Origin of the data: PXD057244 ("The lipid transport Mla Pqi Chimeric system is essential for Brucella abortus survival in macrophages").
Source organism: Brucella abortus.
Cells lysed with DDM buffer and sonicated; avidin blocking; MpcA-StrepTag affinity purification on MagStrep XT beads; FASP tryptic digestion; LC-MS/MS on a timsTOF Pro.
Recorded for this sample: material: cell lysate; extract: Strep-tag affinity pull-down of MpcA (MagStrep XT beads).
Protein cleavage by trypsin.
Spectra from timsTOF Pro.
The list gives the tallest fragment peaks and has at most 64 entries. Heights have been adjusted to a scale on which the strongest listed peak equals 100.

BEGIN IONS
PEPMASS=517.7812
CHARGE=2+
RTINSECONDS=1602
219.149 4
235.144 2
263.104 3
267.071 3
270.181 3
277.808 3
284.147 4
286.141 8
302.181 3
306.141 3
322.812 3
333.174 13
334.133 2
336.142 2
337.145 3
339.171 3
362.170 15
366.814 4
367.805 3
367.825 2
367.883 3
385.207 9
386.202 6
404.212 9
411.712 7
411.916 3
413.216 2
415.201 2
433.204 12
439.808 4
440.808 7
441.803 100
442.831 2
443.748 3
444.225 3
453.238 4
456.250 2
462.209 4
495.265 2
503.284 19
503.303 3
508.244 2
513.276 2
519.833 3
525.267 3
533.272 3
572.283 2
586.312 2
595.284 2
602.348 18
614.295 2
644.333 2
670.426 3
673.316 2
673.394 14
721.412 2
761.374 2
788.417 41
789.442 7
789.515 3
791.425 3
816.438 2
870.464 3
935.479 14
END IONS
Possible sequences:
  VFDAVVADAK | 99%
Elemental formula: C47H75N11O15
Explained intensity: 44%
Backbone bonds with an ion: 7 of 9
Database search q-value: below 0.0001
Organism: Brucella abortus
Marked peaks:
ion	m/z
a2	219.149
int(AVV)	270.181
int(DAV)	286.141
y3	333.174
b3	362.170
int(DAVV)	385.207
y4-H2O	386.202
y4	404.212
b4-H2O	415.201
b4	433.204
y5	503.284
y6	602.348
y7	673.394
y8	788.417
y9	935.479